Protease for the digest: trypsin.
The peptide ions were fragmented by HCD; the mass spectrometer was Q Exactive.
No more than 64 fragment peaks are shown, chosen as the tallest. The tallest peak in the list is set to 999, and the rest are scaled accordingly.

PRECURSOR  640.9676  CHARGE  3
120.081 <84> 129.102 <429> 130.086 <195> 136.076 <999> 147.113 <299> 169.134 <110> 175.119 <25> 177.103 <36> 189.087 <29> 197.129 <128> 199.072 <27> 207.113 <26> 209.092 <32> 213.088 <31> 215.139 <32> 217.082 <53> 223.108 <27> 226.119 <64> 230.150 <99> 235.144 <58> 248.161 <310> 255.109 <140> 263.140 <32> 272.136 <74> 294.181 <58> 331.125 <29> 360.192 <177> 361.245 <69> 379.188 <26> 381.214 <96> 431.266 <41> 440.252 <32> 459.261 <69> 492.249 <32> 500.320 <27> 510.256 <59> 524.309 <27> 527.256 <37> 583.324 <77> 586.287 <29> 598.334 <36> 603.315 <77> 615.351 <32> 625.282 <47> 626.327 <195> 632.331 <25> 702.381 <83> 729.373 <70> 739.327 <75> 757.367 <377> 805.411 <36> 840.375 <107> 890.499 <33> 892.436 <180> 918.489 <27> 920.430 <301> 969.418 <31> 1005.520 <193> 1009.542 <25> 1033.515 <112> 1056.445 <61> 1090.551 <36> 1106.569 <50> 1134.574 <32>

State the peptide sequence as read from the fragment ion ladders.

Charge 3+ and m/z 640.9676 put the neutral mass of the precursor at 1919.881 Da.

The y series is read from the C-terminus and starts from water plus a proton (19.018):
y1 147.113: +128.095 = K
y2 294.181: +147.068 = F
y3 381.214: +87.033 = S
y4 510.256: +129.042 = E
y5 625.282: +115.026 = D
y6 739.327: +114.045 = N
y7 840.375: +101.048 = T
y8 969.418: +129.043 = E
y9 1056.445: +87.027 = S
Delta mass, final y ion to intact peptide (MH+): 864.44 = an unread stretch

b series read N-terminus first; origin at a proton (1.007):
b? 440.252: +439.245 = an unread stretch
b? 603.315: +163.063 = Y
b? 702.381: +99.066 = V

Between the cleavages of b 702.381 and y 1056.445, by the precursor mass: 163.07 = Y

From these steps alone: [439.245 Da]YVYSETNDESFK.

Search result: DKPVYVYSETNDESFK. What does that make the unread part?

Gap 439.245 -> DKPV (439.243)
Calculated mass 1919.879 Da; observed 1919.881 Da.

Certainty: confident
Fragment assignments:
| m/z | ion |
|---|---|
| 120.081 | immonium F |
| 129.102 | y1-H2O |
| 130.086 | y1-NH3 |
| 136.076 | immonium Y |
| 147.113 | y1 |
| 226.119 | b2-H2O |
| 294.181 | y2 |
| 331.125 | int. TND |
| 360.192 | int. PVY |
| 381.214 | y3 |
| 440.252 | b4 |
| 459.261 | int. PVYV |
| 492.249 | y4-H2O |
| 510.256 | y4 |
| 586.287 | b5-NH3 |
| 603.315 | b5 |
| 625.282 | y5 |
| 702.381 | b6 |
| 739.327 | y6 |
| 840.375 | y7 |
| 969.418 | y8 |
| 1056.445 | y9 |
Another precursor seems to contribute: DRPSAVMYLTK [z=2] - y2 248.161, b2 272.136, y3 361.245, y4 524.309, b5 527.256, b6 626.327, b7 757.367, b8 920.430, y9 1009.542, b9 1033.515